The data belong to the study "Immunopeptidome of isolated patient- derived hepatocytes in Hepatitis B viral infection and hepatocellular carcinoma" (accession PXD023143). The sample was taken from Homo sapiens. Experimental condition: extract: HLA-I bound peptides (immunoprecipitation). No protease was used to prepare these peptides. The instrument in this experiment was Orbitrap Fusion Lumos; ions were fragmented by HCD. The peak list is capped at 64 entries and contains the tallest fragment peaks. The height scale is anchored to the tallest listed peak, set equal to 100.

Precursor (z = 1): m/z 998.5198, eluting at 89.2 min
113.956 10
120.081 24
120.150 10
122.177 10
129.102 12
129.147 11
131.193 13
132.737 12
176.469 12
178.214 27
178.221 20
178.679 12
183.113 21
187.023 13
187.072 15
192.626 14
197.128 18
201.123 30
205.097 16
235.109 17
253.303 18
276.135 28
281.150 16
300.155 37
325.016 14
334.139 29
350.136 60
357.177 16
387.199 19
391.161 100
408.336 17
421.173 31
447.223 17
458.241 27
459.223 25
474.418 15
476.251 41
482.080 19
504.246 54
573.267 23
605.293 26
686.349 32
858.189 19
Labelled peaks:
- 281.150: y2
- 205.097: b2
- 276.135: b3
- 391.161: b4
- 504.246: b5
- 476.251: a5
- 300.155: ADI internal
- 334.139: FAD internal
- 447.223: FADI internal
- 120.081: imm F
Possible identities: {"GFADIITVY": "95%"}
Modified residues: none | Chemical formula: C48H71N9O14 | Share of listed intensity explained: 36% | Protein's organism: Homo sapiens | Neutral mass: 997.513 Da